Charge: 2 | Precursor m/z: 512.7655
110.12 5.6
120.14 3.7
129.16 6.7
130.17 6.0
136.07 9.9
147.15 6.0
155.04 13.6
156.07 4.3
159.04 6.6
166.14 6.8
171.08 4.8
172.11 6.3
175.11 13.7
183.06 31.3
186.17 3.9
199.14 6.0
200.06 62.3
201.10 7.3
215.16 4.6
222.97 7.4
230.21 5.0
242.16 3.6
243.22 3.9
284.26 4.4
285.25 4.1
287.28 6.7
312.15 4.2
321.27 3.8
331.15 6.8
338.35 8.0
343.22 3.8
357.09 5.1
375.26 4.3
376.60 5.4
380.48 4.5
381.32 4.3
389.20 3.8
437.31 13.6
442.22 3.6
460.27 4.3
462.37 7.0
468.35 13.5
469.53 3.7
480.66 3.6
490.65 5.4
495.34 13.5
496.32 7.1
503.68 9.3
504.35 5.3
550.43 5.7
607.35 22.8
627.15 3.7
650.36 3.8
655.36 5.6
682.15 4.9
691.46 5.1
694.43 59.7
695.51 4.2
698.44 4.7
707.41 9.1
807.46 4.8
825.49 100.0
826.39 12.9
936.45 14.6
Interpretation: AQMSGLVYR
Chance of being right: 99%
Modifications: none; Formula: C44H73N13O13S; Cleavages seen: 7 of 8; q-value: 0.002; Neutral mass: 1023.516 Da; Stretches of unproven order: A1-Q2
Labelled peaks: y7 at 825.49 | b2 at 200.06 | y6 at 694.43 | b2-NH3 at 183.06 | y5 at 607.35 | y8-NH3 at 936.45 | y1 at 175.11 | y3 at 437.31 | y8-H2O^2 at 468.35 | y7 iso1 at 826.39 | immonium Y at 136.07 | precursor-H2O^2 at 503.68 | y2 at 338.35 | b3 at 331.15 | a2 at 172.11 | y4 at 550.43 | y7-H2O at 807.46 | y6 iso1 at 695.51 | y2-NH3 at 321.27

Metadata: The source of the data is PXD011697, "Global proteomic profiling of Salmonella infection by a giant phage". Sample conditions: organism: Salmonella enterica serovar Typhimurium; material: cells; medium: M9CA medium with glucose. Protease for the digest: trypsin. Source instrument: Orbitrap Fusion Lumos. MS2 resolution: low (0.5 m/z tolerance).